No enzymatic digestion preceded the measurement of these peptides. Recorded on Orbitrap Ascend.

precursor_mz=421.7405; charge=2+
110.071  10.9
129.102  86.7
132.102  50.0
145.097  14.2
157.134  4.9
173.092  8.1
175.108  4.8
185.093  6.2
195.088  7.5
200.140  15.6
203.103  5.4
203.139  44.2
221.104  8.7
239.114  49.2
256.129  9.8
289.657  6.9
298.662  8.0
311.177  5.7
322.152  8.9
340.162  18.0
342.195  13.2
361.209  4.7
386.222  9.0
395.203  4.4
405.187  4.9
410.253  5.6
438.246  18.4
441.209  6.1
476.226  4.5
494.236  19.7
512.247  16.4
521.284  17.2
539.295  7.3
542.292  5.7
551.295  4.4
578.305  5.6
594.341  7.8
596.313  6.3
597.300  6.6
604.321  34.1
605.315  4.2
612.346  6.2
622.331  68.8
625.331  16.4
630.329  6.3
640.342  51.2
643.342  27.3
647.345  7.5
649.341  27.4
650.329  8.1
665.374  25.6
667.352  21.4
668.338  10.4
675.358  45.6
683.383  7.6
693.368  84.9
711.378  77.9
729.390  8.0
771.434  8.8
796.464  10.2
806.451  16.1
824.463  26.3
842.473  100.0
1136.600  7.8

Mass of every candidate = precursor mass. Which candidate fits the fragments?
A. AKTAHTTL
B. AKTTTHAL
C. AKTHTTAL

C

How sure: 0.99
Fragment annotation: 110.071: immonium H | 132.102: y1 | 145.097: int(TA-CO) | 173.092: int(TA) | 175.108: int(TT-CO) | 185.093: int(TT-H2O) | 200.140: b2 | 203.103: int(TT) | 203.139: y2 | 221.104: int(TH-H2O) | 239.114: int(TH) | 322.152: int(THT-H2O) | 340.162: int(THT) | 386.222: y7 2+ | 410.253: a4 | 438.246: b4 | 441.209: int(THTT) | 521.284: b5-H2O | 539.295: b5 | 542.292: y5 | 612.346: a6 | 622.331: b6-H2O | 625.331: y6-H2O | 640.342: b6 | 643.342: y6 | 683.383: a7 | 693.368: b7-H2O | 711.378: b7 | 771.434: y7 | 842.473: parent